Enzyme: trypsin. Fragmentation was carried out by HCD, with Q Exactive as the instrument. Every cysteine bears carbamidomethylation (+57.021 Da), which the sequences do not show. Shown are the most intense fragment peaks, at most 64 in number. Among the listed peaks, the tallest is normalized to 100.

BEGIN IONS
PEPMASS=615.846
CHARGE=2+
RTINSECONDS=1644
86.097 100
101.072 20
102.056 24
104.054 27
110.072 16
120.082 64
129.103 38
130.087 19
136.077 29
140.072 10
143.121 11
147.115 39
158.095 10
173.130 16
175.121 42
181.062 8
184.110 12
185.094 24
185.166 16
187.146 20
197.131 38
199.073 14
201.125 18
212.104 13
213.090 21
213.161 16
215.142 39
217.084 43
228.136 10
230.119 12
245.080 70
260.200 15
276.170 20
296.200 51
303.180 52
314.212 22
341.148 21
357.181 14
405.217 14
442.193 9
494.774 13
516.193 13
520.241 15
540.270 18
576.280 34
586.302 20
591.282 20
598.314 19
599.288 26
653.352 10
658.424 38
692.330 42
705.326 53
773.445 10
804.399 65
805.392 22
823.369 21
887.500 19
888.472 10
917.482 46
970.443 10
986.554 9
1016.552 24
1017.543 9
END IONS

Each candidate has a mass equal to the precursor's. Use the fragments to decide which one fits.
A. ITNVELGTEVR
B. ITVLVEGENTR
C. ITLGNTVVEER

B

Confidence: very high, 99%
Interpreted peaks: 175.121 (y1); 276.170 (y2); 576.280 (y5); 705.326 (y6); 804.399 (y7); 917.482 (y8); 1016.552 (y9); 215.142 (b2); 314.212 (b3); 158.095 (y1-NH3); 197.131 (b2-H2O); 296.200 (b3-H2O); 187.146 (a2); 86.097 (Imm-L/I); 102.056 (Imm-E)